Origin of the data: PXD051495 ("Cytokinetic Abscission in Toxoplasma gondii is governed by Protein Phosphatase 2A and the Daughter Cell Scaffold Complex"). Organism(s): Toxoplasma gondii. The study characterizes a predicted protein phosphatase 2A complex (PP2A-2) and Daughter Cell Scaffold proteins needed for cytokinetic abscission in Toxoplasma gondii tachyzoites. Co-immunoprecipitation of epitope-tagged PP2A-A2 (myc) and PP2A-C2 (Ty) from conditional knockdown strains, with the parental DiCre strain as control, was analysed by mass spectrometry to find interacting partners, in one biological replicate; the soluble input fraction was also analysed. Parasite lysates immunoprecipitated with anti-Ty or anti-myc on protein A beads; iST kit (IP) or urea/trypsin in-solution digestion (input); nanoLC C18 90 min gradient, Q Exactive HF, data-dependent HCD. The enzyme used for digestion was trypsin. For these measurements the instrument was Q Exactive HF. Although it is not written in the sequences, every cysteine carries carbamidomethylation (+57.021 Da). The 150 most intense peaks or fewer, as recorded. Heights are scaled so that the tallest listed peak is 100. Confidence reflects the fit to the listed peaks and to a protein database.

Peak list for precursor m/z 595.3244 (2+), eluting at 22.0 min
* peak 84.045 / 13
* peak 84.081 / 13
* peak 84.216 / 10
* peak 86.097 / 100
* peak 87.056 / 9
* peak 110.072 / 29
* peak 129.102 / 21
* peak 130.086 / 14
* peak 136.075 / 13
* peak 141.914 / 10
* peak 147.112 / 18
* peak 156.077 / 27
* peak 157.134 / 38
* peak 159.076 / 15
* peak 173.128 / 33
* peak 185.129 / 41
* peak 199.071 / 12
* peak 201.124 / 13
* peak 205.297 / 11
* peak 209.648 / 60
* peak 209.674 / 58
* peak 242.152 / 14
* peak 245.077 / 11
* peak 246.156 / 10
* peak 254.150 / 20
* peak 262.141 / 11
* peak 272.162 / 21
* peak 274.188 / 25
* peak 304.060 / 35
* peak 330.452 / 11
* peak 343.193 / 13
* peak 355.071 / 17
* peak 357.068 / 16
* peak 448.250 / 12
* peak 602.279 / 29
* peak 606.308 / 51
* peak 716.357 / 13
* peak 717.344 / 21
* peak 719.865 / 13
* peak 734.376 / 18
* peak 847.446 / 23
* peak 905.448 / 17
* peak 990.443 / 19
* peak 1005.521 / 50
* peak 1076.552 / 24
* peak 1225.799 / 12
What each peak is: y1 (147.112) | y2 (262.141) | y6 (606.308) | y7 (734.376) | y8 (847.446) | y10 (1005.521) | y11 (1076.552) | b2 (185.129) | b3 (272.162) | b4 (343.193) | y1-H2O (129.102) | y1-NH3 (130.086) | y7-H2O (716.357) | y7-NH3 (717.344) | b3-H2O (254.150) | a2 (157.134) | int AS (159.076) | int LQ (242.152) | Imm-Q-NH3 (84.045) | Imm-K-NH3 (84.081) | Imm-L/I (86.097)
Interpretation: IASALQGTSVDK 99%
Modifications: none; Calculated monoisotopic mass: 1188.6350 Da; Mass error: -0.6 ppm; Share of listed intensity explained: 52%; Bond coverage: 8 of 11; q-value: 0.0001; Protein: Sedoheptulose-1,7-bisphosphatase (TGME49_235700, A0A125YJ68); Species: Toxoplasma gondii; Neutral mass: 1188.634 Da; Order not fixed by the main ion series: G7-V10